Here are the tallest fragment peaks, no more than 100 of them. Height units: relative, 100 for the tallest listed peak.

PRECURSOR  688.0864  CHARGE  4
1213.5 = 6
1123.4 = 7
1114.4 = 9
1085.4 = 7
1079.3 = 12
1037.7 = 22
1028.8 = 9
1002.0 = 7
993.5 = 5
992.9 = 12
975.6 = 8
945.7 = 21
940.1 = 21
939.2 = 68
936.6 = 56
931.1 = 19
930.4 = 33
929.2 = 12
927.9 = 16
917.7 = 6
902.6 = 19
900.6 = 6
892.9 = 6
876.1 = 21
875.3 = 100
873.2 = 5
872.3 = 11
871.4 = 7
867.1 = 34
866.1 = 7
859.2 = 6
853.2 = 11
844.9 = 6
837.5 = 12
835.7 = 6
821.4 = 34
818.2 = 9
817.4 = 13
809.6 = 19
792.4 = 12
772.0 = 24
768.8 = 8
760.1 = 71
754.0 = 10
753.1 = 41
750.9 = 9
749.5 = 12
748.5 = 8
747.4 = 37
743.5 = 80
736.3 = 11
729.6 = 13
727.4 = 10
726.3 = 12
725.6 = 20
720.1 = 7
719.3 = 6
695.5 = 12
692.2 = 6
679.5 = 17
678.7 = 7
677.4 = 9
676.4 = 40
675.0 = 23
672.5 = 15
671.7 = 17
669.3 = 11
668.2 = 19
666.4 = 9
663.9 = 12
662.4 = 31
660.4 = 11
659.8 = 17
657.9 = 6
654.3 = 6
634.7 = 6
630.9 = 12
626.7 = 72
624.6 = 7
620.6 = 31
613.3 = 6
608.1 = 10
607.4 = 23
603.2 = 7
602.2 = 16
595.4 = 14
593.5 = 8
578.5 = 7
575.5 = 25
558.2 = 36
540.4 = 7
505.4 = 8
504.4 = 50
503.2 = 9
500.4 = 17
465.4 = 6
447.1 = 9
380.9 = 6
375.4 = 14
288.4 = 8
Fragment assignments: y_3 +SIR at 375.4, y_4 +E at 504.4, y_5 +A at 575.5, y_6 +T at 676.4, y_7 +A at 747.4, b_10²⁺ at 500.4, b_11²⁺ +D at 558.2, b_12 +V at 1213.5, b_12²⁺ at 607.4, b_14²⁺ +EE at 736.3, b_15²⁺ +A at 772.0, b_16²⁺ +M at 837.5, b_18²⁺ +ES at 945.7, b_19²⁺ +I at 1002.0, b_20²⁺ +A at 1037.7, b_18-H2O²⁺ at 936.6, b_20-H2O²⁺ at 1028.8, b_21-H2O²⁺ at 1079.3, a_9 at 900.6, y_4 iso1 at 505.4, y_6 iso1 at 677.4, y_7 iso1 at 748.5
Best match: VKVADDVSNADVEEAMESIATAESIR [0.99]
Mods: none
Cleavages seen: 12 of 25
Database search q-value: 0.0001
Precursor neutral mass: 2748.316 Da

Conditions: The study covers Bathymodiolus thermophilus and Bathymodiolus azoricus. The sample: material: gill tissue. Peptides were generated by digestion with trypsin. The fragment scans are low resolution (about ±0.5 m/z).